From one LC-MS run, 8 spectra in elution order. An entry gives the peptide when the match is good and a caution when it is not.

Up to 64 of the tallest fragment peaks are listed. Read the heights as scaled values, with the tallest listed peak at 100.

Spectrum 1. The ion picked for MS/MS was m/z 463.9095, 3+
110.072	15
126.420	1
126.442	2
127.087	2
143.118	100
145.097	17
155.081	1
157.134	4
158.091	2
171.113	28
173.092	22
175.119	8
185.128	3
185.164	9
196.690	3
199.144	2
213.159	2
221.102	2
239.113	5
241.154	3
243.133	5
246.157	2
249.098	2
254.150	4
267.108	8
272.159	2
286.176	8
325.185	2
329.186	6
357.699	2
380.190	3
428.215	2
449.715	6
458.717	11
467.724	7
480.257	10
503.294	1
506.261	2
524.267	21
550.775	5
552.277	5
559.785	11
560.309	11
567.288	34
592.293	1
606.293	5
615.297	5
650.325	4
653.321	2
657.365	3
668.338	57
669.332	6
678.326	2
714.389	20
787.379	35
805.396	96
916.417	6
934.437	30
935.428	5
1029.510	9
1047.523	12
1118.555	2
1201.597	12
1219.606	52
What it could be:
1. AVTALEHTSSFAR (prob. 99%)
Peak annotations:
110.072	15	immonium H
126.420	1	none
126.442	2	none
127.087	2	none
143.118	100	a2
145.097	17	int(TA-CO)
155.081	1	int(TA-H2O)
157.134	4	int(AL-CO)
158.091	2	y1-NH3
171.113	28	b2
173.092	22	int(TA)
175.119	8	y1
185.128	3	int(AL)
185.164	9	none
196.690	3	none
199.144	2	none
213.159	2	none
221.102	2	int(HT-H2O)
239.113	5	int(HT)
241.154	3	none
243.133	5	int(LE)
246.157	2	y2
249.098	2	int(EH-H2O)
254.150	4	b3-H2O
267.108	8	int(EH)
272.159	2	b3
286.176	8	int(TAL)
325.185	2	b4-H2O
329.186	6	none
357.699	2	none
380.190	3	int(LEH)
428.215	2	none
449.715	6	none
458.717	11	y8-H2O++
467.724	7	y8++
480.257	10	y4
503.294	1	none
506.261	2	none
524.267	21	y9++
550.775	5	y10-H2O++
552.277	5	none
559.785	11	y10++
560.309	11	none
567.288	34	y5
592.293	1	none
606.293	5	none
615.297	5	none
650.325	4	y6-H2O
653.321	2	none
657.365	3	none
668.338	57	y6
669.332	6	none
678.326	2	none
714.389	20	none
787.379	35	y7-H2O
805.396	96	y7
916.417	6	y8-H2O
934.437	30	y8
935.428	5	none
1029.510	9	y9-H2O
1047.523	12	y9
1118.555	2	y10
1201.597	12	y11-H2O
1219.606	52	y11

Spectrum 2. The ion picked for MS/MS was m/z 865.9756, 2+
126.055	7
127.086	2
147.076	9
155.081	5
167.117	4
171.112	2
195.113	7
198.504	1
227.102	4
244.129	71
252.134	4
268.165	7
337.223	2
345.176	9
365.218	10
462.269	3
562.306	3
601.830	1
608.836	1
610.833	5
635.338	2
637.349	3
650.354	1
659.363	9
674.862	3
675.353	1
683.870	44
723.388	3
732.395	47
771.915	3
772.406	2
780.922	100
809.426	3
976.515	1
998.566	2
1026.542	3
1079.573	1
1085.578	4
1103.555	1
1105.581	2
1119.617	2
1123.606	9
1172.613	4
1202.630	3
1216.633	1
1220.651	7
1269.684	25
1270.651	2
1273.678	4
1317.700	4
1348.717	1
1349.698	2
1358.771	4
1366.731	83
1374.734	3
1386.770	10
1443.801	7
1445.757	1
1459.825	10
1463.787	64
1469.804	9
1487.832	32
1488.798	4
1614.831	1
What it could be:
1. LGPPPPSSSRPSLLTPQ (prob. 99%)
Peak annotations:
126.055	7	none
127.086	2	int(GP-CO)
147.076	9	y1
155.081	5	int(GP)
167.117	4	int(PP-CO)
171.112	2	b2
195.113	7	int(PP)
198.504	1	none
227.102	4	y2-NH3
244.129	71	y2
252.134	4	int(GPP)
268.165	7	b3
337.223	2	a4
345.176	9	y3
365.218	10	b4
462.269	3	b5
562.306	3	none
601.830	1	none
608.836	1	none
610.833	5	none
635.338	2	y12++
637.349	3	b13++
650.354	1	none
659.363	9	none
674.862	3	y13-H2O++
675.353	1	y13-NH3++
683.870	44	y13++
723.388	3	y14-H2O++
732.395	47	y14++
771.915	3	y15-H2O++
772.406	2	y15-NH3++
780.922	100	y15++
809.426	3	y16++
976.515	1	b10
998.566	2	y9
1026.542	3	none
1079.573	1	none
1085.578	4	y10
1103.555	1	none
1105.581	2	none
1119.617	2	none
1123.606	9	none
1172.613	4	y11
1202.630	3	none
1216.633	1	none
1220.651	7	none
1269.684	25	y12
1270.651	2	none
1273.678	4	b13
1317.700	4	none
1348.717	1	y13-H2O
1349.698	2	y13-NH3
1358.771	4	a14
1366.731	83	y13
1374.734	3	none
1386.770	10	b14
1443.801	7	none
1445.757	1	y14-H2O
1459.825	10	a15
1463.787	64	y14
1469.804	9	b15-H2O
1487.832	32	b15
1488.798	4	none
1614.831	1	none

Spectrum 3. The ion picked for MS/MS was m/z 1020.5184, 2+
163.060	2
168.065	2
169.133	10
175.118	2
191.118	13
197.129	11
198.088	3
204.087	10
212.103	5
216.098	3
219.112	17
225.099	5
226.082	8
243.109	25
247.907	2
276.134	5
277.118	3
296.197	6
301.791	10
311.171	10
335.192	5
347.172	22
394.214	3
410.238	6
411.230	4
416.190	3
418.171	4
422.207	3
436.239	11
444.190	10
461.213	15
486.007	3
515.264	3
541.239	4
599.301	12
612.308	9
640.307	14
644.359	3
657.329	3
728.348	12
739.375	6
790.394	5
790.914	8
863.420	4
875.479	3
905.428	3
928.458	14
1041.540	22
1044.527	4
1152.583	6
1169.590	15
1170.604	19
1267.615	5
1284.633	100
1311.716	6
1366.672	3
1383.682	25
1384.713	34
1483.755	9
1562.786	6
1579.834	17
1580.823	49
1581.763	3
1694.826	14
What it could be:
1. AFQNPVVN(deam)QLSLEYTSTK (prob. 75%)
2. AFQNPVVNQ(deam)LSLEYTSTK (prob. 25%)
These differ only in where the modification sits.
Peak annotations under the best match:
163.060	2	none
168.065	2	none
169.133	10	int(PV-CO)
175.118	2	none
191.118	13	a2
197.129	11	int(PV)
198.088	3	none
204.087	10	none
212.103	5	int(NP)
216.098	3	none
219.112	17	b2
225.099	5	none
226.082	8	none
243.109	25	int(QN)
247.907	2	none
276.134	5	int(FQ)
277.118	3	none
296.197	6	int(PVV)
301.791	10	none
311.171	10	int(NPV)
335.192	5	y3
347.172	22	b3
394.214	3	none
410.238	6	int(NPVV)
411.230	4	none
416.190	3	none
418.171	4	none
422.207	3	none
436.239	11	y4
444.190	10	b4-NH3
461.213	15	b4
486.007	3	none
515.264	3	none
541.239	4	b5-NH3
599.301	12	y5
612.308	9	none
640.307	14	b6-NH3
644.359	3	none
657.329	3	b6
728.348	12	y6
739.375	6	b7-NH3
790.394	5	none
790.914	8	none
863.420	4	none
875.479	3	none
905.428	3	none
928.458	14	y8
1041.540	22	y9
1044.527	4	none
1152.583	6	y10-NH3
1169.590	15	y10
1170.604	19	none
1267.615	5	y11-NH3
1284.633	100	y11
1311.716	6	none
1366.672	3	y12-NH3
1383.682	25	y12
1384.713	34	none
1483.755	9	none
1562.786	6	y14-NH3
1579.834	17	y14
1580.823	49	none
1581.763	3	none
1694.826	14	none

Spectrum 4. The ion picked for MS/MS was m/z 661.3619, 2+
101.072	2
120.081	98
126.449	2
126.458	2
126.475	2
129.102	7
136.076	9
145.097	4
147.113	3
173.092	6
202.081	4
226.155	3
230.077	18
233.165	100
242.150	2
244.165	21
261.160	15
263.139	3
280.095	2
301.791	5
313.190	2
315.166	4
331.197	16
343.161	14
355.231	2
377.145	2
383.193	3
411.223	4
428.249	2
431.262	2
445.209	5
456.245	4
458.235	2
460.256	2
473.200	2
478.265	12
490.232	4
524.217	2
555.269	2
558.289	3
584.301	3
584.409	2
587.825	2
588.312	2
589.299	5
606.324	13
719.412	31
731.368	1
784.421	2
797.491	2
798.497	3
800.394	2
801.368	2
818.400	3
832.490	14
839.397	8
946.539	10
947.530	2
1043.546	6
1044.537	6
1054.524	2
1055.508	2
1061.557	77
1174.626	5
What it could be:
1. FLN(deam)NILQFSPK (prob. 75%)
2. FLNN(deam)ILQFSPK (prob. 25%)
These differ only in where the modification sits.
Peak annotations under the best match:
101.072	2	immonium Q
120.081	98	immonium F
126.449	2	none
126.458	2	none
126.475	2	none
129.102	7	y1-H2O
136.076	9	none
145.097	4	none
147.113	3	y1
173.092	6	none
202.081	4	int(N(deam)N-CO)
226.155	3	y2-H2O
230.077	18	int(N(deam)N)
233.165	100	a2
242.150	2	int(LQ)
244.165	21	y2
261.160	15	b2
263.139	3	none
280.095	2	none
301.791	5	none
313.190	2	y3-H2O
315.166	4	none
331.197	16	y3
343.161	14	int(LN(deam)N)
355.231	2	int(ILQ)
377.145	2	none
383.193	3	none
411.223	4	none
428.249	2	none
431.262	2	none
445.209	5	none
456.245	4	int(LN(deam)NI)
458.235	2	none
460.256	2	y4-H2O
473.200	2	b4-NH3
478.265	12	y4
490.232	4	b4
524.217	2	none
555.269	2	none
558.289	3	none
584.301	3	none
584.409	2	none
587.825	2	y10++
588.312	2	y5-H2O
589.299	5	y5-NH3
606.324	13	y5
719.412	31	y6
731.368	1	none
784.421	2	none
797.491	2	none
798.497	3	none
800.394	2	none
801.368	2	none
818.400	3	none
832.490	14	y7
839.397	8	none
946.539	10	y8
947.530	2	none
1043.546	6	y9-H2O
1044.537	6	y9-NH3
1054.524	2	none
1055.508	2	none
1061.557	77	y9
1174.626	5	none

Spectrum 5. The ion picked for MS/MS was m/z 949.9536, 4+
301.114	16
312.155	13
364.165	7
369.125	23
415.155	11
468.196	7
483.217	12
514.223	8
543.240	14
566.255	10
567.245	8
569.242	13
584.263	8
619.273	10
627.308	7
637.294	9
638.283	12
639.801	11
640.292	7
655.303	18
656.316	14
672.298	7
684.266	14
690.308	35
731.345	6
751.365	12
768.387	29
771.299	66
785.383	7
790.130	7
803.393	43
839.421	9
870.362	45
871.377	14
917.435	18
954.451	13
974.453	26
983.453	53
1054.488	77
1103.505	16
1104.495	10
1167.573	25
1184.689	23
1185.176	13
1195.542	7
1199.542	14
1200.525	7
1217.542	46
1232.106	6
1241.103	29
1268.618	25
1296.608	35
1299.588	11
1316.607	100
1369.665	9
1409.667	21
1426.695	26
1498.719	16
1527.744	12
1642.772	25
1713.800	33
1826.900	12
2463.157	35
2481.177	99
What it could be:
1. FPSESAAINGENVPVDGNTAIADTGTTLALVSDTVC(cys)K (prob. 90%)
Peak annotations:
301.114	16	int(NGE)
312.155	13	int(PVD)
364.165	7	none
369.125	23	y2
415.155	11	int(NGEN)
468.196	7	y3
483.217	12	int(PVDGN)
514.223	8	none
543.240	14	int(PSESAA)
566.255	10	none
567.245	8	none
569.242	13	y4
584.263	8	int(PVDGNT)
619.273	10	b6
627.308	7	none
637.294	9	none
638.283	12	none
639.801	11	none
640.292	7	none
655.303	18	none
656.316	14	none
672.298	7	b7-H2O
684.266	14	y5
690.308	35	b7
731.345	6	none
751.365	12	none
768.387	29	none
771.299	66	y6
785.383	7	b8-H2O
790.130	7	none
803.393	43	b8
839.421	9	none
870.362	45	y7
871.377	14	none
917.435	18	b9
954.451	13	none
974.453	26	b10
983.453	53	y8
1054.488	77	y9
1103.505	16	b11
1104.495	10	none
1167.573	25	y10
1184.689	23	none
1185.176	13	none
1195.542	7	none
1199.542	14	b12-H2O
1200.525	7	b12-NH3
1217.542	46	b12
1232.106	6	none
1241.103	29	y24++
1268.618	25	y11
1296.608	35	none
1299.588	11	b13-NH3
1316.607	100	b13
1369.665	9	y12
1409.667	21	y13-NH3
1426.695	26	y13
1498.719	16	none
1527.744	12	y14
1642.772	25	y15
1713.800	33	y16
1826.900	12	y17
2463.157	35	y24-H2O
2481.177	99	y24

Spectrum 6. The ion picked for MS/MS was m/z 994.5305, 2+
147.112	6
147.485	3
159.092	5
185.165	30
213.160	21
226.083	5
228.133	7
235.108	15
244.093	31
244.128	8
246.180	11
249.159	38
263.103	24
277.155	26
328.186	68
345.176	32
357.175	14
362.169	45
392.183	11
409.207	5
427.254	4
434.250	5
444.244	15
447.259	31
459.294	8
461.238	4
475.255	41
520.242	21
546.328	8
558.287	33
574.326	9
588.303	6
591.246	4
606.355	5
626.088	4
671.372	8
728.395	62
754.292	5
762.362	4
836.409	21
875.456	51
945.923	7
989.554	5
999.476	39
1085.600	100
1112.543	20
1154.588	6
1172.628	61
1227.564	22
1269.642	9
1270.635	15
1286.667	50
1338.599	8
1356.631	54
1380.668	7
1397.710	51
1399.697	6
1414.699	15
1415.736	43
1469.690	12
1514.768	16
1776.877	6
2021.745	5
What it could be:
1. LVDFVQNSPLFGLNVTD(-h2o)K (prob. 85%)
2. LVDFVQNSPLFGLNVT(-h2o)DK (prob. 5%)
These differ only in where the modification sits.
Peak annotations under the best match:
147.112	6	y1
147.485	3	none
159.092	5	none
185.165	30	a2
213.160	21	b2
226.083	5	none
228.133	7	int(VQ)
235.108	15	int(DF-CO)
244.093	31	none
244.128	8	y2
246.180	11	none
249.159	38	none
263.103	24	int(DF)
277.155	26	none
328.186	68	b3
345.176	32	y3
357.175	14	none
362.169	45	int(VDF)
392.183	11	none
409.207	5	none
427.254	4	none
434.250	5	none
444.244	15	y4
447.259	31	a4
459.294	8	none
461.238	4	int(VDFV)
475.255	41	b4
520.242	21	none
546.328	8	a5
558.287	33	y5
574.326	9	b5
588.303	6	none
591.246	4	none
606.355	5	none
626.088	4	none
671.372	8	y6
728.395	62	y7
754.292	5	none
762.362	4	none
836.409	21	none
875.456	51	y8
945.923	7	none
989.554	5	none
999.476	39	none
1085.600	100	y10
1112.543	20	none
1154.588	6	none
1172.628	61	y11
1227.564	22	none
1269.642	9	y12-NH3
1270.635	15	none
1286.667	50	y12
1338.599	8	none
1356.631	54	none
1380.668	7	none
1397.710	51	y13-NH3
1399.697	6	none
1414.699	15	none
1415.736	43	none
1469.690	12	none
1514.768	16	none
1776.877	6	none
2021.745	5	none

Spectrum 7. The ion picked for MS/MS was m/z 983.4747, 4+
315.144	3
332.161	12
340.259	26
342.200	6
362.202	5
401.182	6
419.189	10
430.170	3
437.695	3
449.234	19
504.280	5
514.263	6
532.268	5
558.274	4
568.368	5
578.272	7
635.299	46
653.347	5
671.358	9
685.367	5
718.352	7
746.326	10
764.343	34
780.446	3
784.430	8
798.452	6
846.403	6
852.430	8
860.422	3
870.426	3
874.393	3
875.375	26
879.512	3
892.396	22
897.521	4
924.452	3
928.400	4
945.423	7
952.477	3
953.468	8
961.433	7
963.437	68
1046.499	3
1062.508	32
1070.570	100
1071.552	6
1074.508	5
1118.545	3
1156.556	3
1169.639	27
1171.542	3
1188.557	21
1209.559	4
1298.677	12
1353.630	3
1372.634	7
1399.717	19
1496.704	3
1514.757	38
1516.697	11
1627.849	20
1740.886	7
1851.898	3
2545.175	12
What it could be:
1. LW(diox)SIWQDLNPTSFMTPRPAPYSTFVAQEGESQSK (prob. 85%)
2. anything else (prob. 15%)
Peak annotations:
315.144	3	int(WQ)
332.161	12	b2
340.259	26	none
342.200	6	none
362.202	5	y3
401.182	6	b3-H2O
419.189	10	b3
430.170	3	int(WQD)
437.695	3	y8-H2O++
449.234	19	y4
504.280	5	a4
514.263	6	b4-H2O
532.268	5	b4
558.274	4	none
568.368	5	none
578.272	7	y5
635.299	46	y6
653.347	5	none
671.358	9	none
685.367	5	none
718.352	7	b5
746.326	10	y7-H2O
764.343	34	y7
780.446	3	none
784.430	8	none
798.452	6	none
846.403	6	b6
852.430	8	none
860.422	3	none
870.426	3	none
874.393	3	y8-H2O
875.375	26	y8-NH3
879.512	3	none
892.396	22	y8
897.521	4	none
924.452	3	none
928.400	4	none
945.423	7	y9-H2O
952.477	3	none
953.468	8	none
961.433	7	b7
963.437	68	y9
1046.499	3	none
1062.508	32	y10
1070.570	100	none
1071.552	6	none
1074.508	5	b8
1118.545	3	none
1156.556	3	none
1169.639	27	none
1171.542	3	y31+++
1188.557	21	b9
1209.559	4	y11
1298.677	12	none
1353.630	3	none
1372.634	7	none
1399.717	19	none
1496.704	3	none
1514.757	38	none
1516.697	11	none
1627.849	20	none
1740.886	7	none
1851.898	3	none
2545.175	12	y23

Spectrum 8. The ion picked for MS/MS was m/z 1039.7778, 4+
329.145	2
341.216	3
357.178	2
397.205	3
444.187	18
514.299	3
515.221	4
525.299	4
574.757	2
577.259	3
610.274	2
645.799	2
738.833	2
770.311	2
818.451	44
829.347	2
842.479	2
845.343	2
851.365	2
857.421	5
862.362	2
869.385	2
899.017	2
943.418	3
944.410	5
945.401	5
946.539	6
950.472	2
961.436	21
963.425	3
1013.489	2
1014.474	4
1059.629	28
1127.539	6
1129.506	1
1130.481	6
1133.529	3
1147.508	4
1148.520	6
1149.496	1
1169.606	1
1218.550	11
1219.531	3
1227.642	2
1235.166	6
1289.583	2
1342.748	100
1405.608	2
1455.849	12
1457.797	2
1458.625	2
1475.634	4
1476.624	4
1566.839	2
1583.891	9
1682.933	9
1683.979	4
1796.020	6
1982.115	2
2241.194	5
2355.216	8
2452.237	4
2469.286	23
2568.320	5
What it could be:
1. IDGAGYNNGVWAADALVNN(deam)GNSWLVQIPADLKPGNYVLR (prob. 25%)
2. IDGAGYNNGVWAADALVNNGN(deam)SWLVQIPADLKPGNYVLR (prob. 10%)
3. anything else (prob. 65%)
These differ only in where the modification sits.
Peak annotations under the best match:
329.145	2	int(VNN(deam))
341.216	3	int(LVQ)
357.178	2	b4
397.205	3	int(IPAD)
444.187	18	int(WAAD)
514.299	3	none
515.221	4	none
525.299	4	int(PADLK)
574.757	2	none
577.259	3	b6
610.274	2	none
645.799	2	none
738.833	2	none
770.311	2	none
818.451	44	y7
829.347	2	none
842.479	2	none
845.343	2	b9-NH3
851.365	2	none
857.421	5	none
862.362	2	b9
869.385	2	none
899.017	2	none
943.418	3	b10-H2O
944.410	5	b10-NH3
945.401	5	none
946.539	6	y8
950.472	2	none
961.436	21	b10
963.425	3	none
1013.489	2	none
1014.474	4	none
1059.629	28	y9
1127.539	6	none
1129.506	1	b11-H2O
1130.481	6	b11-NH3
1133.529	3	none
1147.508	4	b11
1148.520	6	none
1149.496	1	none
1169.606	1	y21-NH3++
1218.550	11	b12
1219.531	3	none
1227.642	2	none
1235.166	6	y22++
1289.583	2	b13
1342.748	100	y12
1405.608	2	none
1455.849	12	y13
1457.797	2	none
1458.625	2	b15-NH3
1475.634	4	b15
1476.624	4	b15 isotope
1566.839	2	y14-NH3
1583.891	9	y14
1682.933	9	y15
1683.979	4	none
1796.020	6	y16
1982.115	2	y17
2241.194	5	none
2355.216	8	y21
2452.237	4	y22-NH3
2469.286	23	y22
2568.320	5	y23

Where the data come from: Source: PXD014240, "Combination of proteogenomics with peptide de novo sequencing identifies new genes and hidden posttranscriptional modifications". The sample is from Sordaria macrospora. Cleavage enzyme: trypsin.